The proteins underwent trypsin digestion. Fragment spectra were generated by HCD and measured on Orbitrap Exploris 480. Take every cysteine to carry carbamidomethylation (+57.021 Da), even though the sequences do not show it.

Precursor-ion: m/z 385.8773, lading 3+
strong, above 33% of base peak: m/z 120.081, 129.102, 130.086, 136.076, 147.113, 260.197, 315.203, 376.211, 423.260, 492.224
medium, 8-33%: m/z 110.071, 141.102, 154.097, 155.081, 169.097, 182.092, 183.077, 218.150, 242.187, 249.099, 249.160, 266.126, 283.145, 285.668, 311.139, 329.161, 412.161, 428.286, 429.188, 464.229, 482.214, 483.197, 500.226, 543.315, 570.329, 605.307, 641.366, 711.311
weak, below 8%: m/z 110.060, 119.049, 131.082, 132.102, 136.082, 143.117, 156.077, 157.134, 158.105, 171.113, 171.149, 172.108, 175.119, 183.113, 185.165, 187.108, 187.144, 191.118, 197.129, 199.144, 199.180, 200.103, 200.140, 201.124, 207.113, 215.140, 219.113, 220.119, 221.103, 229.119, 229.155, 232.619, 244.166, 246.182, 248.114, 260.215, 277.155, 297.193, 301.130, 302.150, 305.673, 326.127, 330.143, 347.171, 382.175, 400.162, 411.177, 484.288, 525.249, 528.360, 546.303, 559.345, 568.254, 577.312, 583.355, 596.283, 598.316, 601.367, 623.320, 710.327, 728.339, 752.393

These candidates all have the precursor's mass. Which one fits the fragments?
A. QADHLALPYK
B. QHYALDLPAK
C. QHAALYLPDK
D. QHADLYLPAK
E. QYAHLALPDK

Selected: B, QHYALDLPAK. b and y ions matched to peaks: 3 for A, 10 for B, 2 for C, 8 for D and 3 for E.

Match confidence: confident
What each peak is: 147.113 (y(1)); 218.150 (y(2)); 315.203 (y(3)); 158.105 (y(3)(2+)); 428.286 (y(4)); 543.315 (y(5)); 266.126 (b(2)); 429.188 (b(3)); 500.226 (b(4)); 728.339 (b(6)); 129.102 (y(1)-H2O); 130.086 (y(1)-NH3); 200.140 (y(2)-H2O); 201.124 (y(2)-NH3); 297.193 (y(3)-H2O); 248.114 (b(2)-H2O); 249.099 (b(2)-NH3); 411.177 (b(3)-H2O); 412.161 (b(3)-NH3); 482.214 (b(4)-H2O); 483.197 (b(4)-NH3); 596.283 (b(5)-NH3); 710.327 (b(6)-H2O); 711.311 (b(6)-NH3); 110.071 (immonium H); 136.076 (immonium Y)